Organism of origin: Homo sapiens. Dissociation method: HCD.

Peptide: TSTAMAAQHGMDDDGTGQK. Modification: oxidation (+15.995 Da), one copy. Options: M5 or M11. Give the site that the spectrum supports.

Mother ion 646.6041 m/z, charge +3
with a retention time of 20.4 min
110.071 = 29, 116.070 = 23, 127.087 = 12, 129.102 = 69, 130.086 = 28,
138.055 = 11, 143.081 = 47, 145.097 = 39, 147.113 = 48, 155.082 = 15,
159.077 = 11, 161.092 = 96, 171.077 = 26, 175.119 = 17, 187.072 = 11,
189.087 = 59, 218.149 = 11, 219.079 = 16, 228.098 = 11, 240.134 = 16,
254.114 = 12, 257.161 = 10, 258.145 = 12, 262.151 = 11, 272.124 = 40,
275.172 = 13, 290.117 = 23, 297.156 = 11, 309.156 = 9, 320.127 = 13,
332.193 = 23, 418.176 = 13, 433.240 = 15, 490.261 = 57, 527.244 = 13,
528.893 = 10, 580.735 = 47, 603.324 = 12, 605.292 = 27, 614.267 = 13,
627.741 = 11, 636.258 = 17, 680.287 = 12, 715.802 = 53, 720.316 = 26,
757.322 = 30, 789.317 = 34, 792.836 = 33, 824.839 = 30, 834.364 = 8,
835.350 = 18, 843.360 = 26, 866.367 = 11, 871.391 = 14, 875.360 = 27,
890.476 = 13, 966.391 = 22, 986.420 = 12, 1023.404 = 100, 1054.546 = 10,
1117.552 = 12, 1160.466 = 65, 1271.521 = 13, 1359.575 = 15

It sits on M5: TSTAM[Oxidation]AAQHGMDDDGTGQK. Compatible with y14^2 at 715.802, y10 at 1023.404 and y11 at 1160.466: M5. Not compatible: M11.

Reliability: 99%
Ion assignments:
ion	m/z
y1 +K	147.11
y2 +Q	275.17
y3 +G	332.19
y4 +T	433.24
y5 +G	490.26
y6 +D	605.29
y7 +D	720.32
y8 +D	835.35
y8^2	418.18
y9 +M	966.39
y10 +G	1023.40
y11 +H	1160.47
y11^2	580.74
y13^2 +AQ	680.29
y14^2 +A	715.80
y15^2 +M[Oxidation]	789.32
y16^2 +A	824.84
y17^2 +T	875.36
b2 +TS	189.09
y1-H2O	129.10
y1-NH3	130.09
y2-H2O	257.16
y2-NH3	258.15
y12-NH3^2	636.26
y15-CH4SO^2	757.32
y16-CH4SO^2	792.84
y17-CH4SO^2	843.36
b2-H2O	171.08
b3-H2O	272.12
a2	161.09
AA internal	143.08
GT internal	159.08
AM[Oxidation] internal	219.08
AM[Oxidation]A internal	290.12
TAM[Oxidation] internal	320.13
H immonium	110.07